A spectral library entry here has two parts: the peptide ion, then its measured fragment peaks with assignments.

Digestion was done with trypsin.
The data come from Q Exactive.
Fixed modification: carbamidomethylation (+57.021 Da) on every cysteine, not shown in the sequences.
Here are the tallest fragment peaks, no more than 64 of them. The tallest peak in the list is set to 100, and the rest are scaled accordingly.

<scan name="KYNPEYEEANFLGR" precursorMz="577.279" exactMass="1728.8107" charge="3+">
<moz>1580.454 1460.682 1297.622 1150.553 1132.541 1098.521 1063.520 1053.453 1037.484 1022.450 946.497 934.480 924.408 917.449 833.430 806.419 795.370 789.393 788.405 776.411 705.378 677.374 660.347 649.315 632.304 618.341 606.337 589.310 550.275 549.298 519.207 492.294 465.191 431.189 417.215 406.209 390.167 389.183 361.187 355.071 345.225 331.197 324.147 313.187 311.139 306.145 283.144 274.188 270.182 254.150 249.160 235.108 232.141 227.103 217.082 215.139 207.114 201.124 175.119 147.113 136.076 130.086 129.103 120.081</moz>
<y>7 9 15 82 8 9 29 17 10 9 12 95 25 9 70 37 22 12 8 14 26 49 7 8 34 7 65 18 8 7 10 37 7 7 11 17 8 10 8 11 28 9 7 8 9 9 28 12 8 7 9 12 26 13 7 13 7 8 19 11 100 8 23 46</y>
<ann>"" "" "" "" "" "y9" "" "b8" "" "" "" "" "b7" "y8-H2O" "" "y7" "b6" "y7-NH3" "y7-H2O" "" "" "y6" "y6-NH3" "" "b5" "" "y5" "y5-NH3" "" "" "int. PEYE" "y4" "" "" "" "b3" "int. PEY" "b3-NH3" "" "" "y3" "" "" "" "" "" "" "" "" "" "" "" "y2" "int. PE" "" "" "" "" "y1" "" "Imm-Y" "" "" "Imm-F"</ann>
</scan>
Conf.: confident

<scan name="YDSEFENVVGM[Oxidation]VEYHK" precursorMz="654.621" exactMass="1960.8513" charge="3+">
<moz>1087.533 1081.519 979.473 978.458 974.455 914.466 887.429 879.402 815.407 800.390 669.298 637.332 576.276 490.255 447.233 391.152 371.239 366.129 364.150 314.096 310.175 304.161 301.128 290.145 284.171 279.097 277.118 266.161 251.102 249.122 244.091 243.107 240.133 233.091 228.133 227.174 226.081 221.127 221.092 217.082 207.112 201.123 199.181 199.071 193.096 189.087 187.143 185.055 175.119 173.128 169.097 156.076 147.112 141.102 136.076 132.076 130.086 129.102 120.081 119.049 110.071 104.053 102.055 101.070</moz>
<y>4 6 6 5 42 11 12 16 18 9 2 11 5 5 6 6 6 2 2 5 3 2 6 6 13 12 9 7 15 5 3 5 3 13 4 5 7 3 13 9 4 5 11 4 21 3 2 3 15 4 6 2 11 5 100 5 9 13 25 6 19 4 9 4</y>
<ann>"" "" "" "" "" "y8-CH4SO" "" "y7" "y7-CH4SO" "" "" "" "y4" "" "y3" "" "" "b3" "int. SEF" "" "" "" "" "" "y2" "b2" "" "y2-H2O" "a2" "" "" "" "" "" "" "" "" "" "" "" "" "" "" "" "" "" "" "" "" "" "" "" "y1" "" "Imm-Y" "" "y1-NH3" "y1-H2O" "Imm-F" "" "Imm-H" "Imm-M" "Imm-E" ""</ann>
</scan>
Conf.: confident